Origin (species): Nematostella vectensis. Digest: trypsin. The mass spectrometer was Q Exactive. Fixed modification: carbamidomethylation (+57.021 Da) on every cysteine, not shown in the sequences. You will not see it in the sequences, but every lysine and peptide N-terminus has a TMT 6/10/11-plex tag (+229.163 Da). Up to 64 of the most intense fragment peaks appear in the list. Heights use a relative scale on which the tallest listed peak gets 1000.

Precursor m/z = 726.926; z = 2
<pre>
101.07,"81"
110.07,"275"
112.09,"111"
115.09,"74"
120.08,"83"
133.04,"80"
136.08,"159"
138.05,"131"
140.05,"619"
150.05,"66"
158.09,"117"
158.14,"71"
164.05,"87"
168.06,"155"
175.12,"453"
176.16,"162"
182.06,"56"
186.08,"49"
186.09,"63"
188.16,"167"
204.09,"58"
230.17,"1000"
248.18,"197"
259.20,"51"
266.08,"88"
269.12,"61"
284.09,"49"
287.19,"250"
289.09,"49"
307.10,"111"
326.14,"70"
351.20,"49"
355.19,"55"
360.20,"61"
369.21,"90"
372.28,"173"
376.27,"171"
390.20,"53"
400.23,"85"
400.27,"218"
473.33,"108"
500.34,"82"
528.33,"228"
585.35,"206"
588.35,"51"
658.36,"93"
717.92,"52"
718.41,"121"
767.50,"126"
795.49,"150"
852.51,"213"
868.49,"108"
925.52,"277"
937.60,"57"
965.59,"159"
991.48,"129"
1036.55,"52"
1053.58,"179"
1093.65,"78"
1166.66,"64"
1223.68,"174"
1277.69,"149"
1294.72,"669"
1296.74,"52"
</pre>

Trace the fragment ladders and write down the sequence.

Precursor: m/z 726.926; charge: 2+; neutral mass: 1451.837 Da.

For the y series, read from the C-terminus and start from water plus a proton (19.018):
y1 175.12: +156.10 = R
y3 360.20: +185.08 = a mass that would fit A + N, or G + Q
y? 658.36: +298.16 = a gap, not read here
y? 868.49: +210.13 = a mass that would fit L/I + P
y? 925.52: +57.03 = G
y? 1053.58: +128.06 = Q
y? 1166.66: +113.08 = L/I
Subtract the last y ion from the whole peptide (MH+): 286.18 = G with the terminal +229.16

Beginning at a proton (1.007), read the b ions from the N-terminus:
b1 287.19: +286.18 = G with the terminal +229.16
b2 400.27: +113.08 = L/I
b3 528.33: +128.06 = Q
b4 585.35: +57.02 = G
b6 795.49: +210.14 = a mass that would fit L/I + P
b7 852.51: +57.02 = G
b8 965.59: +113.08 = L/I
b9 1093.65: +128.06 = Q
End of the b ladder to MH+ - H2O: 341.18 = a gap, not read here

That gives GLQG[210.14]GLQ[185.08]R; these steps do not settle the rest. Mass does not tell L from I, so L stands for either.

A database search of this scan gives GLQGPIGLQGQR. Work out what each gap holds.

Gap 210.14 -> PI (210.137)
Gap 185.08 -> GQ (185.080)
The peptide's calculated mass is 1451.841 Da.

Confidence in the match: 0.99
Fragment matches: 230.17 is cleaved tag, 175.12 is y1, 925.52 is y9, 287.19 is b1, 528.33 is b3, 400.27 is b2, 852.51 is b7, 585.35 is b4, 1053.58 is y10, 372.28 is a2, 965.59 is b8, 795.49 is b6, 767.50 is a6, 718.41 is precursor-NH3^2+, 158.09 is y1-NH3, 112.09 is imm R-NH3, 868.49 is y8, 658.36 is y6, 500.34 is a3, 101.07 is imm Q, 1093.65 is b9, 1166.66 is y11, 360.20 is y3, 937.60 is a8, 1036.55 is y10-NH3, 717.92 is precursor-H2O^2+, 259.20 is a1